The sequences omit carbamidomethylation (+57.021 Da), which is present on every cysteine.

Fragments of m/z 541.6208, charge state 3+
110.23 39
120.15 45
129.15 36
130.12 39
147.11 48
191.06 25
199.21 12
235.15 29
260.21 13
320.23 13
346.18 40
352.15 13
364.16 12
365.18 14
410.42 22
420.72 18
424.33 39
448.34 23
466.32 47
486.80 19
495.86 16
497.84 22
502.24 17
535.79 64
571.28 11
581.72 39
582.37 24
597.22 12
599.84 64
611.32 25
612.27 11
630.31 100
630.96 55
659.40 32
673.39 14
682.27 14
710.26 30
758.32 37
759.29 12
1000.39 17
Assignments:
| m/z | ion |
|---|---|
| 147.11 | y1 |
| 260.21 | y2 |
| 611.32 | y5 |
| 758.32 | y6 |
| 448.34 | y7^2+ |
| 581.72 | y10^2+ |
| 630.31 | y11^2+ |
| 420.72 | y11^3+ |
| 466.32 | y12^3+ |
| 364.16 | b3 |
| 365.18 | b7^2+ |
| 682.27 | b12^2+ |
| 129.15 | y1-H2O |
| 346.18 | b3-H2O |
| 597.22 | b6-H2O |
| 710.26 | b7-H2O |
| 424.33 | b8-H2O^2+ |
| 497.84 | b9-H2O^2+ |
| 571.28 | b10-H2O^2+ |
| 599.84 | b11-H2O^2+ |
| 673.39 | b12-H2O^2+ |
| 199.21 | a2 |
| 535.79 | prec-H2O^3+ |
| 110.23 | H immonium |
| 120.15 | F immonium |
| 612.27 | y5 M+1 |
| 759.29 | y6 M+1 |
Assignment: EPHPPGLHFFGFIK (very strong, 99%)
Calculated mass: 1621.8405 Da
Mass error: +0.0 ppm
Explained intensity: 72%
Bonds covered: 8 of 13
Protein's organism: Drosophila melanogaster
Observed mass: 1621.841 Da
Residues whose order the peaks leave open: E1-P2, P5-L7, F10-F12

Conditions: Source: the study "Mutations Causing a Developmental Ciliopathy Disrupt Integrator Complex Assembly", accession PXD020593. The study's record names Drosophila melanogaster and Homo sapiens. The protease used was trypsin. Measured on Orbitrap Fusion. Low-resolution MS/MS; allow 0.5 m/z on fragment masses.